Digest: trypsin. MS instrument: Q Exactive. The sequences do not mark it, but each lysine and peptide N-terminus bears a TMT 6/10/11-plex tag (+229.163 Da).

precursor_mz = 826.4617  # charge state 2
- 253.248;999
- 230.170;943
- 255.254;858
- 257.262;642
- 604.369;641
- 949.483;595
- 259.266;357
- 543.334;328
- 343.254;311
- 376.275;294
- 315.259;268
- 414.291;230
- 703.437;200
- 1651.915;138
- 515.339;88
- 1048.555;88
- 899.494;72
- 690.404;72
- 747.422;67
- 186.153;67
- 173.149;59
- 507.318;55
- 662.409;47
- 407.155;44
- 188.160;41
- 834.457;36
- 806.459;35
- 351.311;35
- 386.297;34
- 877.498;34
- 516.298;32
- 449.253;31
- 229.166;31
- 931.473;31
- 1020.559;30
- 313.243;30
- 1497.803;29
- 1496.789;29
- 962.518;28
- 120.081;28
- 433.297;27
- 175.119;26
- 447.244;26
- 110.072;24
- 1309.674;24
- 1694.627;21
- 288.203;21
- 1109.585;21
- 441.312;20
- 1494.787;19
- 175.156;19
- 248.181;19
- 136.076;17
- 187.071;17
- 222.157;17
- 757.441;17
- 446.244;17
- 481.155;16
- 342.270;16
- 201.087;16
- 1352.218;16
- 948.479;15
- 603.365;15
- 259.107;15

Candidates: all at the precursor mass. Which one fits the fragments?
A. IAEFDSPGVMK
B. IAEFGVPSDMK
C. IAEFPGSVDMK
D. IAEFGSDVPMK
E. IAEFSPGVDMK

The peptide is IAEFGSDVPMK (D). b and y ions matched in the spectrum: 9 for A, 10 for B, 9 for C, 15 for D and 9 for E.

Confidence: 99%
Matched peaks: imm. F (120.081), int AE (201.087), intact tag (230.170), a1 (315.259), b1 (343.254), y1 (376.275), a2 (386.297), int FGSD (407.155), b2 (414.291), y2 (507.318), a3 (515.339), b3 (543.334), y3 (604.369), a4 (662.409), b4 (690.404), y4 (703.437), b5 (747.422), a6 (806.459), b6 (834.457), b7-H2O (931.473), b7 (949.483), y7 (962.518), a8 (1020.559), b8 (1048.555), y8 (1109.585), y10 (1309.674), precursor (1651.915)